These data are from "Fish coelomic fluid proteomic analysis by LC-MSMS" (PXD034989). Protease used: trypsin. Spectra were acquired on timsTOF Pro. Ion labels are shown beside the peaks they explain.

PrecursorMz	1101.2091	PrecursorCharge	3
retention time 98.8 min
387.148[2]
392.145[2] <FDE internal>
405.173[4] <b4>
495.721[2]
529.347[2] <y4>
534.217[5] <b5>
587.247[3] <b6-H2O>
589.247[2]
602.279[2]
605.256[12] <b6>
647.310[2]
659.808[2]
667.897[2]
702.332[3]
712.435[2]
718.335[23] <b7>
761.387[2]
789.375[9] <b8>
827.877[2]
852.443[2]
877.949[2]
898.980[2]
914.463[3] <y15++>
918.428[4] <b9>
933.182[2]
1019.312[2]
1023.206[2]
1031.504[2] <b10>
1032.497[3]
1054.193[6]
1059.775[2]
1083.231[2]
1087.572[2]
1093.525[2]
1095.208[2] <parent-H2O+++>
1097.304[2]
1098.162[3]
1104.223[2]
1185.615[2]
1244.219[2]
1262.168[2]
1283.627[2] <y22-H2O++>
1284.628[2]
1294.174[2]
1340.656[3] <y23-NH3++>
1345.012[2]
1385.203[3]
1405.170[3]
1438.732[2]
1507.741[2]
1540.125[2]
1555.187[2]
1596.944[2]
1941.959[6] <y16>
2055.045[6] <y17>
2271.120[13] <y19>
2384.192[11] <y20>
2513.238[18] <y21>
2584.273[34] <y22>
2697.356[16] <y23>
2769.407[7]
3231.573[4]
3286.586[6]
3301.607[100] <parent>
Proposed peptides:
  AAFDEAIAELDTLNEDSYKDSTLIM(ox)QLLR - 90%
Modified residues: oxidation on M25
Theoretical neutral mass: 3300.6072 Da
Bond coverage: 11 of 28
Precursor neutral mass: 3300.605 Da
Order taken from the database: A1-D4, D11-T12, E15-M25, Q26-R29